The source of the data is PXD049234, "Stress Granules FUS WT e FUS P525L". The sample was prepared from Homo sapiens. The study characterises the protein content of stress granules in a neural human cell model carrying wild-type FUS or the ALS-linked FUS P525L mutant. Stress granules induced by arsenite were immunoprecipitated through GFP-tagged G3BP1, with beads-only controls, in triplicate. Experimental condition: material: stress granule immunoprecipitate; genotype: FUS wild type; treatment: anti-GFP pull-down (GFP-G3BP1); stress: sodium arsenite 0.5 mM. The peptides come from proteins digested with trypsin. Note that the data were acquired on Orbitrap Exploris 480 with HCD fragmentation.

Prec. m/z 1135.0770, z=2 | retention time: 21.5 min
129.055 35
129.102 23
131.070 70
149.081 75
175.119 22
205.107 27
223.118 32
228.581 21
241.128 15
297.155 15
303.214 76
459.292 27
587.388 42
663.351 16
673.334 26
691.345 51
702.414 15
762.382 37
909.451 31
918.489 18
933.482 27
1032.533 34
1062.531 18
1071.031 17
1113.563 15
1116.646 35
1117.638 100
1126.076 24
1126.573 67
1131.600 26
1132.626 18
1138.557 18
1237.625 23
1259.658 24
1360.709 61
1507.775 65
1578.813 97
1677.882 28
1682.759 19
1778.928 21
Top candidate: KTC(+57.02)TTVAFTQVNSEDKGALAK
Posterior probability: 99%
Other possibilities: none close
Molecular formula: C96H161N27O34S; Explained intensity: 57%; Bonds covered: 13 of 20; Protein: Large ribosomal subunit protein eL8 (RPL7A, P62424); Organism: Homo sapiens; Precursor neutral mass: 2268.139 Da; Order taken from the database: T2-T4, S13-E14, G17-K21
Peak identities: 1578.813 (y15) | 1126.573 (p-NH3++) | 1507.775 (y14) | 1360.709 (y13) | 691.345 (b6) | 587.388 (y6) | 762.382 (b7) | 1032.533 (y10) | 909.451 (b8) | 1677.882 (y16) | 459.292 (y5) | 673.334 (b6-H2O) | 1131.600 (y11) | 1126.076 (p-H2O++) | 1259.658 (y12) | 129.102 (y1-H2O) | 1237.625 (b11) | 1778.928 (y17) | 1682.759 (b15) | 1138.557 (b10) | 918.489 (y9) | 1071.031 (y20++) | 663.351 (a6) | 702.414 (y7)